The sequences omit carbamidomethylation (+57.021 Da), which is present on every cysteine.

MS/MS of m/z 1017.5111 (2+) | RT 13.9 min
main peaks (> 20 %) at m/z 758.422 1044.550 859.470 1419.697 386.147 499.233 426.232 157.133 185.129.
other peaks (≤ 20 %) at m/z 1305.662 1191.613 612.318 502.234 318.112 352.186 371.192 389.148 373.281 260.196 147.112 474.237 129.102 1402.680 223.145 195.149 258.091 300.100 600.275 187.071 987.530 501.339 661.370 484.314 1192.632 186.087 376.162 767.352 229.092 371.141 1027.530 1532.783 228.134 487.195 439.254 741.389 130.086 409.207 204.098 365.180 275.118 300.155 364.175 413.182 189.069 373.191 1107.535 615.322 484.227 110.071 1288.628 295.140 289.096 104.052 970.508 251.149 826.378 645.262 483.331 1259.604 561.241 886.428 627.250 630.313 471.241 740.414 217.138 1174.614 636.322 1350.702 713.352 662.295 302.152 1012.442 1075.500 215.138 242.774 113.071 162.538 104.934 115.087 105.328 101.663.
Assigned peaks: 104.05 -> imm(M); 129.10 -> y1-H2O; 130.09 -> y1-NH3; 147.11 -> y1; 157.13 -> a2; 185.13 -> b2; 186.09 -> internal GQ; 187.07 -> internal EG; 189.07 -> internal GM; 228.13 -> internal IN; 229.09 -> internal NN; 258.09 -> internal PC; 260.20 -> y2; 289.10 -> internal CQ; 300.10 -> internal EGM-H2O; 300.16 -> internal LEG; 302.15 -> internal GMI; 318.11 -> internal EGM; 371.19 -> b4; 373.28 -> y3; 376.16 -> internal NNF; 386.15 -> internal PCQ; 474.24 -> a5; 483.33 -> y4-H2O; 484.23 -> b5-H2O; 484.31 -> y4-NH3; 487.20 -> internal QTPC; 499.23 -> internal PCQL; 501.34 -> y4; 502.23 -> b5; 612.32 -> internal PCQLL; 615.32 -> b6; 661.37 -> y5; 741.39 -> y6-NH3; 758.42 -> y6; 826.38 -> b8-NH3; 859.47 -> y7; 970.51 -> y8-NH3; 987.53 -> y8; 1027.53 -> y9-NH3; 1044.55 -> y9; 1191.61 -> y10; 1288.63 -> y11-NH3; 1305.66 -> y11; 1402.68 -> y12-NH3; 1419.70 -> y12; 1532.78 -> y13
Candidates: {"ALEGMINNFGQTPCQLLK": 0.99}
Modified residues: only the fixed ones | Theoretical neutral mass: 2033.0074 Da | Precursor error: +0.1 ppm | Share of listed intensity explained: 74% | Neutral mass: 2033.008 Da | Order not shown by the fragments: A1-L2, E3-G4

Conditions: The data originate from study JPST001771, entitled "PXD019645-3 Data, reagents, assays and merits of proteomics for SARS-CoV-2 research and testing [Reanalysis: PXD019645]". The sample: material: cells. Protease used: trypsin. The spectra were recorded on Orbitrap Fusion Lumos.